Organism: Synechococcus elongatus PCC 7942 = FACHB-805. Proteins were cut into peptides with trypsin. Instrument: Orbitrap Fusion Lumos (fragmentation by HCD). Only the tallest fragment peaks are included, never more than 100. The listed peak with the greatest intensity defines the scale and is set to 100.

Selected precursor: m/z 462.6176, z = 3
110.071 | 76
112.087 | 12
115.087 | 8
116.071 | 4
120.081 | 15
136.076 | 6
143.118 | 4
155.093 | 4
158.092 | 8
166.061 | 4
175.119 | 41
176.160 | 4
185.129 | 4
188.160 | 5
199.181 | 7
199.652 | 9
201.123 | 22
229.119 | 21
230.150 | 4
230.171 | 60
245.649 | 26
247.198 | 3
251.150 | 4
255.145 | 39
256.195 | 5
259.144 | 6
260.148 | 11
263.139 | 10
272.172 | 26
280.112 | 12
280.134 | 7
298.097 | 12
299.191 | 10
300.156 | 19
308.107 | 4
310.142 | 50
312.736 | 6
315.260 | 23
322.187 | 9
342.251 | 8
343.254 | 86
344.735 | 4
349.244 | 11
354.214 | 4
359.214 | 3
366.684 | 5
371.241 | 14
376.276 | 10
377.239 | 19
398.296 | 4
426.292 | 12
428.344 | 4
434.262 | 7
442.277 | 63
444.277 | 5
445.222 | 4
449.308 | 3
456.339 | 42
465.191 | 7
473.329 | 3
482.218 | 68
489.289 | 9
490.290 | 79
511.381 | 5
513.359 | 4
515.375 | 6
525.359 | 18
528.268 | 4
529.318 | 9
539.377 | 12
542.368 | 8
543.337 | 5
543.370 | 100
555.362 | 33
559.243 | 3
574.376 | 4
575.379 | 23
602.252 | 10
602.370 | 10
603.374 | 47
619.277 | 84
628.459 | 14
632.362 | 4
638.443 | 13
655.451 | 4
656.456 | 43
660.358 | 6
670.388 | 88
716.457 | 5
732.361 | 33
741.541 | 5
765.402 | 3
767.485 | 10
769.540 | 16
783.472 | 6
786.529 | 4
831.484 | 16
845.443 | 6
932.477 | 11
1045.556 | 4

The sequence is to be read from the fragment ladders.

The precursor's neutral mass is 1384.831 Da, given m/z 462.6176 and charge 3+.

The y ions, taken from the C-terminus, build up from water plus a proton (19.018):
y1 175.119: +156.101 = R
y2 272.172: +97.053 = P
y3 371.241: +99.069 = V
y4 442.277: +71.036 = A
y5 555.362: +113.085 = L/I
y6 670.388: +115.026 = D
y7 783.472: +113.084 = L/I
Subtracting the last y ion from MH+: 602.37 = unidentified residues

b series, read from the N-terminus, starting from a proton (1.007):
b1 343.254: +342.247 = L/I with the terminal +229.16
b2 490.290: +147.036 = M(+15.99)
b3 603.374: +113.084 = L/I
b4 716.457: +113.083 = L/I
b5 831.484: +115.027 = D

Assigned peptide (+229.16)-LM(+15.99)LIDIAVPR, theoretical mass 1384.831 Da. Caveat: nothing in these steps tells L from I.

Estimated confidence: 99%
Fragment matches:
mz,ion
112.09,immonium R-NH3
158.09,y1-NH3
175.12,y1
230.17,whole tag
255.15,y2-NH3
272.17,y2
300.16,DIA internal
315.26,a1
343.25,b1
354.21,y3-NH3
371.24,y3
426.29,b2-CH4SO
442.28,y4
490.29,b2
539.38,b3-CH4SO
555.36,y5
575.38,a3
603.37,b3
670.39,y6
716.46,b4
767.49,b5-CH4SO
783.47,y7
831.48,b5
Looks chimeric with: (+229.16)-LISLLHC(+57.02)FR, charge 3, m/z 463.27; its peaks: y2 322.19, b2 456.34, y3 482.22, b3 543.37, y4 619.28, b4 656.46, y5 732.36, b5 769.54, y6 845.44, y7 932.48, y8 1045.56